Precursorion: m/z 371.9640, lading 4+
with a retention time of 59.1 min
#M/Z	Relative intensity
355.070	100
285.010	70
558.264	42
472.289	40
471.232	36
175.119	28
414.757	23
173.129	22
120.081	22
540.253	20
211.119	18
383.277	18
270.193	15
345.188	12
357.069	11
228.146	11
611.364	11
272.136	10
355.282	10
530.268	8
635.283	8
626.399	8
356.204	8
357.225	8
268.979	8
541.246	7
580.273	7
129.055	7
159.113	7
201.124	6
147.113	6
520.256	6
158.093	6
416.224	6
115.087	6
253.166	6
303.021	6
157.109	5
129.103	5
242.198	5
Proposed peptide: ARQDSVSLRPSIR
Confidence: confident
Close rivals: none found
Molecular formula: C61H109N23O20; Calculated monoisotopic mass: 1483.8219 Da; Precursor error: +3.3 ppm; Species: Homo sapiens; Neutral mass: 1483.827 Da; Order not fixed by the main ion series: A1-R2, S7-R9, P10-I12
Peaks accounted for:
558.26 b5
472.29 y4
471.23 b4
175.12 y1
414.76 y7²⁺
540.25 b5-H2O
211.12 b2-NH3
270.19 y2-H2O
228.15 b2
611.36 y5-NH3
530.27 a5
356.20 b3
357.23 y3-H2O
158.09 y1-NH3
157.11 y1-H2O

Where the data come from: Species: Homo sapiens. Recorded for this sample: strain: HEK293T; material: cells; method: Q Exactive, data-dependent MS/MS. Protein cleavage by trypsin. Fragment ions were generated by HCD.